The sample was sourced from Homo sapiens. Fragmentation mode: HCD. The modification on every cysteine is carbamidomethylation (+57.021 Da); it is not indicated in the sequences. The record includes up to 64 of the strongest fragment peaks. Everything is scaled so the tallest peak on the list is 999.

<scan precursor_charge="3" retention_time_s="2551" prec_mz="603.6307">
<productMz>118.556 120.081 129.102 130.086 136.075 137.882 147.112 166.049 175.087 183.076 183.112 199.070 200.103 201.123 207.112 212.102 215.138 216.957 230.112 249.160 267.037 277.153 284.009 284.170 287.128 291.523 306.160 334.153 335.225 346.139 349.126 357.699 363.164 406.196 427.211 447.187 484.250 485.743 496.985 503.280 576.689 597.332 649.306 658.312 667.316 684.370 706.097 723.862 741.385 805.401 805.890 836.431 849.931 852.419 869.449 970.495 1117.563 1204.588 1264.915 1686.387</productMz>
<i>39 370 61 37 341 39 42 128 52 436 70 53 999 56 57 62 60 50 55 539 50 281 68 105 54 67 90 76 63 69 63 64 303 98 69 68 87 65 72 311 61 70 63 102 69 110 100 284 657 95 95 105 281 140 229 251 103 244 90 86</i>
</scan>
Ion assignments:
| m/z | ion |
|---|---|
| 147.11 | y1 +K |
| 284.17 | y2 +H |
| 484.25 | y4 +EA |
| 597.33 | y5 +I |
| 684.37 | y6 +S |
| 741.39 | y7 +G |
| 869.45 | y8 +Q |
| 970.50 | y9 +T |
| 485.74 | y9^2 |
| 1117.56 | y10 +F |
| 1204.59 | y11 +S |
| 667.32 | y12^2 +E |
| 723.86 | y13^2 +I |
| 805.40 | y14^2 +Y |
| 200.10 | b2 +AQ |
| 363.16 | b3 +Y |
| 129.10 | y1-H2O |
| 130.09 | y1-NH3 |
| 852.42 | y8-NH3 |
| 658.31 | y12-H2O^2 |
| 183.08 | b2-NH3 |
| 346.14 | b3-NH3 |
| 183.11 | internal SI-H2O |
| 201.12 | internal SI |
| 212.10 | internal TQ-H2O |
| 230.11 | internal TQ |
| 249.16 | internal YI-CO |
| 277.15 | internal YI |
| 406.20 | internal YIE |
| 120.08 | F immonium |
| 136.08 | Y immonium |
Candidate sequences:
- AQYIESFTQGSIEAHK (very high, 99%)
Formula: C80H121N21O27; Precursor mass error: -2.1 ppm; Explained intensity: 72%; Backbone bonds with an ion: 13 of 15; Species: Homo sapiens; Measured neutral mass: 1807.870 Da; Residues the ladder does not order: A1-Q2, E13-A14